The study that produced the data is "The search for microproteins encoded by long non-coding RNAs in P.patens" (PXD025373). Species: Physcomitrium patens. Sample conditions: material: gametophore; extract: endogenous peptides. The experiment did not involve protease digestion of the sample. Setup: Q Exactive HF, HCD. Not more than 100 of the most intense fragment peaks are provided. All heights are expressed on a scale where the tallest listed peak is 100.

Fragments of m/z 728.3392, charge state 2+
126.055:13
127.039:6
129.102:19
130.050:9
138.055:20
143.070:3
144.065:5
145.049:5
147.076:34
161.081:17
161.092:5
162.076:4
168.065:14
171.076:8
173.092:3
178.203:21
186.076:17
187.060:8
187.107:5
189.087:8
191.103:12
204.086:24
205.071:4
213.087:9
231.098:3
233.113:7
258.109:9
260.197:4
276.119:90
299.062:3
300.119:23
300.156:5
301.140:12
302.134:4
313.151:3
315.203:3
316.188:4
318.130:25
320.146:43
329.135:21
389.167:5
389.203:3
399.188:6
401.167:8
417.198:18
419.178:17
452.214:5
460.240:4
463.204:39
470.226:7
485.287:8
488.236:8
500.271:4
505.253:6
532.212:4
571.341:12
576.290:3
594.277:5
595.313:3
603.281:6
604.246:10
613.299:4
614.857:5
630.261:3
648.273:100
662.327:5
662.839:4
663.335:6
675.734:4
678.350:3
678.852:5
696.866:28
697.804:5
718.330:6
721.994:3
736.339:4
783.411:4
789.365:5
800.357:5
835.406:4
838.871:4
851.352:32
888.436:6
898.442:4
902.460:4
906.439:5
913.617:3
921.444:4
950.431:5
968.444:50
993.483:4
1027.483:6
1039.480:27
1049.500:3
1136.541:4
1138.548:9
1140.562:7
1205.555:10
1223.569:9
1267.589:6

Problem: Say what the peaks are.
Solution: 233.113 -> y(2), 320.146 -> y(3), 800.357 -> y(8), 968.444 -> y(10), 1039.480 -> y(11), 1138.548 -> y(12), 1267.589 -> y(13), 189.087 -> b(2), 318.130 -> b(3), 417.198 -> b(4), 488.236 -> b(5), 921.444 -> b(9), 1049.500 -> b(11), 1136.541 -> b(12), 1223.569 -> b(13), 302.134 -> y(3)-H2O, 389.167 -> y(4)-H2O, 950.431 -> y(10)-H2O, 171.076 -> b(2)-H2O, 300.119 -> b(3)-H2O, 399.188 -> b(4)-H2O, 470.226 -> b(5)-H2O, 1205.555 -> b(13)-H2O, 603.281 -> b(13)-H2O++, 161.092 -> a(2), 389.203 -> a(4), 460.240 -> a(5), 300.156 -> int. EVA, 505.253 -> int. PAHQA

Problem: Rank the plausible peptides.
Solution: STEVAPAHQAGSSVD (99%)

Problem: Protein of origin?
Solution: Bet v I/Major latex protein domain-containing protein (LOC112288361, A9RIG6), residues 15 to 29.

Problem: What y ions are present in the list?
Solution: y2, y3, y8, y10, y11, y12 and y13.

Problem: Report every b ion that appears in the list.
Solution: b2, b3, b4, b5, b9, b11, b12 and b13.